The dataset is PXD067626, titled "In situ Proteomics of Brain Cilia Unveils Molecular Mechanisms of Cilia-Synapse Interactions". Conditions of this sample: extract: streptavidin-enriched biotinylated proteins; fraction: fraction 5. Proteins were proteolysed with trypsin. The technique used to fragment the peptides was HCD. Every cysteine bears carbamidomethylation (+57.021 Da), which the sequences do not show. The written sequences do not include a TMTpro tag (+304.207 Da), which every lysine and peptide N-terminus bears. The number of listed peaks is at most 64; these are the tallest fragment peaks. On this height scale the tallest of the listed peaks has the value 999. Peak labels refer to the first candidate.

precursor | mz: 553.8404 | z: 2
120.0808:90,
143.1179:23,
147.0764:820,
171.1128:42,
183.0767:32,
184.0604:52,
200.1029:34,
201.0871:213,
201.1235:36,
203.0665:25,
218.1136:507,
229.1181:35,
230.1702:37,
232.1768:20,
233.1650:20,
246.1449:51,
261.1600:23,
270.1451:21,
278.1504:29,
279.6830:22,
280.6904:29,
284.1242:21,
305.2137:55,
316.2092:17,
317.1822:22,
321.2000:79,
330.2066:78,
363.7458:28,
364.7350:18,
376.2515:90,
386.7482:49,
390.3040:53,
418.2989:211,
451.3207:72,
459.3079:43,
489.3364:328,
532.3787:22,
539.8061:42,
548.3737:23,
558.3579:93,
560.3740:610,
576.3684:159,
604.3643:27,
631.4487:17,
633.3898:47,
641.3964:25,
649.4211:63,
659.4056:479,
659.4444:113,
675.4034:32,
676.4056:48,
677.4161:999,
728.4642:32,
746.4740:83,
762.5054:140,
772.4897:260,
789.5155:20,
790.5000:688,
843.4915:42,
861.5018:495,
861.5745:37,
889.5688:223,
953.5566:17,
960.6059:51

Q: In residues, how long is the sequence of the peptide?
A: 8 residues in total.

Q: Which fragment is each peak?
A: {"143.1179": "internal VA-CO", "147.0764": "y1", "171.1128": "internal VA", "200.1029": "y2-H2O", "201.0871": "y2-NH3", "218.1136": "y2", "305.2137": "whole tag", "317.1822": "y3", "390.3040": "a1", "418.2989": "b1", "489.3364": "b2", "548.3737": "a3", "558.3579": "b3-H2O", "576.3684": "b3", "649.4211": "a4", "659.4056": "b4-H2O", "677.4161": "b4", "762.5054": "a5", "772.4897": "b5-H2O", "790.5000": "b5", "861.5745": "a6", "889.5688": "b6", "960.6059": "b7"}

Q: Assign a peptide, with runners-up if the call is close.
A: {"IASTIVAQ": "very high, 99%"}

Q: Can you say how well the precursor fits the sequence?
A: The expected m/z is 553.8407, making the error -0.5 ppm.

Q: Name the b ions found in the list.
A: b1, b2, b3, b4, b5, b6 and b7.

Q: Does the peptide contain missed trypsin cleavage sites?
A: Zero missed sites.

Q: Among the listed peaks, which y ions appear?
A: y1, y2 and y3.